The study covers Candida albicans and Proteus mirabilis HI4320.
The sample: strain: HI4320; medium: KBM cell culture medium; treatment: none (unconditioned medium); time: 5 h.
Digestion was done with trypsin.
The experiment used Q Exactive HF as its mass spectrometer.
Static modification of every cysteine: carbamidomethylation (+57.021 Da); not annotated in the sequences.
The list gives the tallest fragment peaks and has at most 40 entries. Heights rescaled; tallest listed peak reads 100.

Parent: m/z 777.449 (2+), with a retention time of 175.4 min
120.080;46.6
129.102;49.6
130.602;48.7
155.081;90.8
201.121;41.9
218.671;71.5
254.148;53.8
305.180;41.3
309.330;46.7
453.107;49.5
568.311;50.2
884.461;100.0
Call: [+26.0157]-AGVSNLLDILAGVTGK (weak)
Precursor neutral mass: 1552.883 Da
Peak labels: 129.102 y_1-18, 155.081 b_2, 254.148 b_3, 305.180 y_3, 568.311 b_6